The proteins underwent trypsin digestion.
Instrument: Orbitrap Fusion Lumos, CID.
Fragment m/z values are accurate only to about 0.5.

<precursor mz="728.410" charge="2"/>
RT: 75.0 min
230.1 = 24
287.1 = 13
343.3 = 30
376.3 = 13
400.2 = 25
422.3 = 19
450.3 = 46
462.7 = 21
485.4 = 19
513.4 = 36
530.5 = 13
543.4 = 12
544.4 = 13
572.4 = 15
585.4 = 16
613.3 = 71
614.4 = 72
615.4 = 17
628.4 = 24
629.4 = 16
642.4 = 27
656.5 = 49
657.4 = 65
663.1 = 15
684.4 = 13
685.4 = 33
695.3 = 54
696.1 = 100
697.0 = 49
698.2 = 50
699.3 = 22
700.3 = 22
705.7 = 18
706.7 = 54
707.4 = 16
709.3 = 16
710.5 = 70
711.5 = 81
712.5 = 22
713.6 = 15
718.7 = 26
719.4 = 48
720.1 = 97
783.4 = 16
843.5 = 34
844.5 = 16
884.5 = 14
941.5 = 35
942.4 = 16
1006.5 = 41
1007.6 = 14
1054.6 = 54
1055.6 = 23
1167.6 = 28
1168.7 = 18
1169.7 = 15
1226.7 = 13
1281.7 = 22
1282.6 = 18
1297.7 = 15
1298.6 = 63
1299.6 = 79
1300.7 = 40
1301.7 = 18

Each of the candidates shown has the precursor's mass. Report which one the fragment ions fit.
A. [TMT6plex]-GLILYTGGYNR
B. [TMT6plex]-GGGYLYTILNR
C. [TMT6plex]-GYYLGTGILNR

Answer: C

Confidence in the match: 99%
Ion assignments: {"287.1": "b1", "422.3": "a2", "450.3": "b2", "572.4": "y5", "585.4": "a3 or y10 2+", "613.3": "b3", "719.4": "parent-H2O 2+", "783.4": "b5", "843.5": "y8", "844.5": "y8 13C", "884.5": "b6", "941.5": "b7", "942.4": "b7 13C", "1006.5": "y9", "1007.6": "y9 13C", "1054.6": "b8", "1055.6": "b8 13C", "1167.6": "b9", "1168.7": "b9 13C", "1281.7": "b10", "1282.6": "b10 13C"}